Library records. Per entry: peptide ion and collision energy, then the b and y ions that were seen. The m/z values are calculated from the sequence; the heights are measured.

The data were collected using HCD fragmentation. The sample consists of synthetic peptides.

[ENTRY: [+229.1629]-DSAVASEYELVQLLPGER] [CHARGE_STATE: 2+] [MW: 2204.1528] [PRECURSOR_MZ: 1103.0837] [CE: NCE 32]
peak	质荷比	相对强度	归属
1	175.119	32	y1
2	345.197	49	b1
3	432.229	26	b2
4	458.236	100	y4
5	503.266	66	b3
6	571.320	25	y5
7	602.335	78	b4
8	673.372	61	b5
9	684.404	14	y6
10	760.404	18	b6
11	812.462	31	y7
12	889.446	33	b7
13	911.531	14	y8
14	1024.615	24	y9
15	1052.510	11	b8
16	1181.552	26	b9
17	1294.636	21	b10
18	1316.721	16	y11
19	1393.705	14	b11
20	1532.796	11	y13
21	1603.833	20	y14
22	1702.901	8	y15
23	1747.932	10	b14
$$$$

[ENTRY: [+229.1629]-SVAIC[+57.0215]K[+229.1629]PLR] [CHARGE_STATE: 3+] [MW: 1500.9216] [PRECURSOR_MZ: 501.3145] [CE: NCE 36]
peak	质荷比	相对强度	归属
1	175.119	100	y1
2	317.202	16	b1
3	371.760	6	y4++
4	385.256	20	y3
5	416.271	15	b2
6	451.776	6	y5++
7	487.308	59	b3
8	508.318	6	y6++
9	543.836	20	y7++
10	559.344	91	b6++
11	593.371	20	y8++
12	600.392	23	b4
13	607.870	10	b7++
14	664.412	47	b8++
15	760.422	8	b5
16	902.544	11	y5
17	1015.628	8	y6
18	1086.666	7	y7
$$$$

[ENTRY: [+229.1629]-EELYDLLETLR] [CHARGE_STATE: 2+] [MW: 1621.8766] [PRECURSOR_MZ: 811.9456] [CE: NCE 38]
peak	质荷比	相对强度	归属
1	175.119	64	y1
2	288.203	11	y2
3	359.213	39	b1
4	389.251	43	y3
5	488.255	54	b2
6	518.293	7	y4
7	601.339	32	b3
8	631.377	6	y5
9	744.461	83	y6
10	764.403	15	b4
11	859.488	12	y7
12	879.430	100	b5
13	992.514	39	b6
14	1022.552	11	y8
15	1105.598	14	b7
16	1135.636	12	y9
17	1234.641	10	b8
18	1264.678	11	y10
19	1335.688	3	b9
$$$$

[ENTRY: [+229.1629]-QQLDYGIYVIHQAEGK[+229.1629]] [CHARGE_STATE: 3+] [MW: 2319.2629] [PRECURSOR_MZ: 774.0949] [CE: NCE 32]
peak	质荷比	相对强度	归属
1	358.229	9	b1
2	376.276	21	y1
3	381.221	3	y5++
4	433.297	42	y2
5	449.751	61	y6++
6	486.287	6	b2
7	506.293	11	y7++
8	555.827	6	y8++
9	562.340	41	y3
10	599.371	6	b3
11	633.377	100	y4
12	637.359	6	y9++
13	714.398	32	b4
14	722.411	2	y11++
15	761.435	77	y5
16	780.425	15	b11++
17	803.943	7	y12++
18	844.454	23	b12++
19	861.457	2	y13++
20	877.462	12	b5
21	879.972	8	b13++
22	898.494	65	y6
23	934.483	49	b6
24	944.494	5	b14++
25	1011.578	19	y7
26	1047.567	62	b7
27	1110.647	5	y8
28	1210.631	32	b8
29	1273.710	3	y9
30	1309.699	32	b9
31	1422.783	27	b10
$$$$

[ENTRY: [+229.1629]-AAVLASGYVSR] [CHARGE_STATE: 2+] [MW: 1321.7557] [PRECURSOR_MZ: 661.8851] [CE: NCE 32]
peak	质荷比	相对强度	归属
1	175.119	41	y1
2	262.151	7	y2
3	301.207	54	b1
4	372.244	54	b2
5	471.313	66	b3
6	581.304	10	y5
7	584.397	42	b4
8	655.434	45	b5
9	668.336	25	y6
10	739.373	46	y7
11	742.466	21	b6
12	799.488	79	b7
13	852.457	78	y8
14	951.526	66	y9
15	962.551	69	b8
16	1022.563	100	y10
17	1061.619	31	b9
18	1148.651	32	b10
$$$$

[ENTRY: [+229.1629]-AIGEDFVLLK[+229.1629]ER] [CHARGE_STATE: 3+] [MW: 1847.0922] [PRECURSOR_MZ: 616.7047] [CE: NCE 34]
peak	质荷比	相对强度	归属
1	175.119	30	y1
2	301.207	14	b1
3	304.162	2	y2
4	331.213	2	y3++
5	387.755	4	y4++
6	414.291	10	b2
7	444.297	7	y5++
8	471.313	2	b3
9	493.832	3	y6++
10	567.366	100	y7++
11	600.355	10	b4
12	624.879	13	y8++
13	661.419	5	y3
14	715.382	55	b5
15	717.911	13	y10++
16	772.976	7	b10++
17	774.453	16	y11++
18	837.498	26	b11++
19	862.451	17	b6
20	887.588	6	y5
21	961.519	8	b7
22	986.656	1	y6
23	1074.603	3	b8
$$$$

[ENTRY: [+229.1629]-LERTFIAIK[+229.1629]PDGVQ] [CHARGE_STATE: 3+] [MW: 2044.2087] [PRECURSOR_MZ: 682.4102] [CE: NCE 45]
peak	质荷比	相对强度	归属
1	147.076	100	y1
2	246.145	12	y2
3	303.166	3	y3
4	314.703	53	b3++
5	343.254	52	b1
6	365.226	18	b4++
7	418.193	4	y4
8	438.761	30	b5++
9	472.297	51	b2
10	495.303	29	b6++
11	515.246	32	y5
12	530.821	60	b7++
13	587.363	28	b8++
14	628.398	10	b3
15	729.446	5	b4
16	765.992	7	b9++
17	787.467	6	y12++
18	872.032	7	b11++
19	872.504	14	y6
20	876.514	12	b5
21	985.588	2	y7
22	989.598	17	b6
23	1056.625	4	y8
24	1060.635	31	b7
25	1169.709	2	y9
26	1173.719	25	b8
27	1316.778	2	y10
$$$$